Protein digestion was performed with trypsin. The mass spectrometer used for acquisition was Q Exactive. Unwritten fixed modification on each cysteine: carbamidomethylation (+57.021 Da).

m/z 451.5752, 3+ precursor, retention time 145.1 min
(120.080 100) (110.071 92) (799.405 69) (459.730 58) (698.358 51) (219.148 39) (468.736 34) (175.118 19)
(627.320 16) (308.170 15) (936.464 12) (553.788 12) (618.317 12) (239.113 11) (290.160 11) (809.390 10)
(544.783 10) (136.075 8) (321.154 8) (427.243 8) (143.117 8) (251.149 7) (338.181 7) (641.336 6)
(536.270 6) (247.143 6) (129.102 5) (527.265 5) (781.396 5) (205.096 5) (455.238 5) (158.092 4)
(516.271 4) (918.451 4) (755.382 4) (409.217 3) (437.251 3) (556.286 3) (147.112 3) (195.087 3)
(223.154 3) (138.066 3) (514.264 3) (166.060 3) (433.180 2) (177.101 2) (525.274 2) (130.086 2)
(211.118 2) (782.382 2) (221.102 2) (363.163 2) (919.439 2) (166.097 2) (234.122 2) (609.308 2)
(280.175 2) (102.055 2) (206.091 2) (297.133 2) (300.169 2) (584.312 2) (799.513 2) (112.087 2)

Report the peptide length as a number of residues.
Number of residues: 12.

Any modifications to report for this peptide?
No, nothing to report.

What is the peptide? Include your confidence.
VFGLHTGGFVYR, probability 99%

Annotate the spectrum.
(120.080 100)[immonium F] (110.071 92)[immonium H] (799.405 69)[y7] (459.730 58)[y8-H2O^2] (698.358 51)[y6] (219.148 39)[a2] (468.736 34)[y8^2] (175.118 19)[y1]
(627.320 16)[y11^2] (308.170 15)[int(GLH)] (936.464 12)[y8] (553.788 12)[y10^2] (618.317 12)[y11-H2O^2] (239.113 11)[int(HT)] (290.160 11)[?] (809.390 10)[?]
(544.783 10)[y10-H2O^2] (136.075 8)[immonium Y] (321.154 8)[y2-NH3] (427.243 8)[?] (143.117 8)[?] (251.149 7)[int(LH)] (338.181 7)[y2] (641.336 6)[y5]
(536.270 6)[?] (247.143 6)[b2] (129.102 5)[?] (527.265 5)[?] (781.396 5)[y7-H2O] (205.096 5)[int(FG)] (455.238 5)[int(FGLH)] (158.092 4)[y1-NH3]
(516.271 4)[y9-H2O^2] (918.451 4)[y8-H2O] (755.382 4)[?] (409.217 3)[int(GLHT)] (437.251 3)[y3] (556.286 3)[?] (147.112 3)[?] (195.087 3)[?]
(223.154 3)[int(LH-CO)] (138.066 3)[?] (514.264 3)[?] (166.060 3)[?] (433.180 2)[?] (177.101 2)[int(FG-CO)] (525.274 2)[y9^2] (130.086 2)[?]
(211.118 2)[int(HT-CO)] (782.382 2)[y7-NH3] (221.102 2)[int(HT-H2O)] (363.163 2)[int(TGGF)] (919.439 2)[y8-NH3] (166.097 2)[?] (234.122 2)[?] (609.308 2)[?]
(280.175 2)[?] (102.055 2)[?] (206.091 2)[?] (297.133 2)[?] (300.169 2)[?] (584.312 2)[y4] (799.513 2)[?] (112.087 2)[immonium R-NH3]

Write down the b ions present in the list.
b2.

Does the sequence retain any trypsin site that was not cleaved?
Zero missed sites.